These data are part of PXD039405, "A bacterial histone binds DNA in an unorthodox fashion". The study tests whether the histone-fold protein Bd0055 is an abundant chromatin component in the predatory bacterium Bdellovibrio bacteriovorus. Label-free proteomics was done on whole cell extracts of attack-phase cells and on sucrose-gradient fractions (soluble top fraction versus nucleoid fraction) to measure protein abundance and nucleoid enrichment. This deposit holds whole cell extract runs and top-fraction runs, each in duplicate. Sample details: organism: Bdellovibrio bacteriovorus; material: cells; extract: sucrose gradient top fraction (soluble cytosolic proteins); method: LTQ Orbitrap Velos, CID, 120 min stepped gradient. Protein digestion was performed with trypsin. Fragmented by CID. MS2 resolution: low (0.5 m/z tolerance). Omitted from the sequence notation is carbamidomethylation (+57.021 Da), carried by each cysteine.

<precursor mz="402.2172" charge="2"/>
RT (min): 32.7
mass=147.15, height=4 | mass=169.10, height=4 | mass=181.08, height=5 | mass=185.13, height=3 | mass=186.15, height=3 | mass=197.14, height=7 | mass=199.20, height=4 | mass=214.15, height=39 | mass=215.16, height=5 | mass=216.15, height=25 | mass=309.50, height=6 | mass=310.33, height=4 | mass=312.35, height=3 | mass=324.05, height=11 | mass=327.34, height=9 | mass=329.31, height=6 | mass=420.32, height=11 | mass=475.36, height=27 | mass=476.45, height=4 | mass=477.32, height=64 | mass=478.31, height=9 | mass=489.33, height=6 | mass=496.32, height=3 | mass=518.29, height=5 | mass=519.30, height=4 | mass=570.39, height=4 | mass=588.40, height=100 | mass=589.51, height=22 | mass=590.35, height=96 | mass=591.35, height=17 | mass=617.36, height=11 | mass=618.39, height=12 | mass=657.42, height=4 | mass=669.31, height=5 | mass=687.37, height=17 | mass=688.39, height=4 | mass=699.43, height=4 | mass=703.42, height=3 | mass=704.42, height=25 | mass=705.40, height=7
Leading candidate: VNLGEGSK, probability 0.90; alternatively VNLDSQK, probability 0.05
Elemental formula: C33H58N10O13
Calculated monoisotopic mass: 802.4185 Da
Precursor error: +1.7 ppm
Bonds covered: 6 of 7
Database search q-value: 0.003
Order taken from the database: E5-G6
Peak labels (top candidate):
| m/z | ion |
|---|---|
| 147.15 | y1 |
| 186.15 | a2 |
| 197.14 | b2-NH3 |
| 214.15 | b2 |
| 216.15 | y2-H2O |
| 327.34 | b3 |
| 420.32 | y4 |
| 477.32 | y5 |
| 478.31 | y5+i |
| 496.32 | b5-NH3 |
| 570.39 | b6 |
| 590.35 | y6 |
| 591.35 | y6+i |
| 657.42 | b7 |
| 687.37 | y7-NH3 |
| 688.39 | y7-NH3+i |
| 704.42 | y7 |
| 705.40 | y7+i |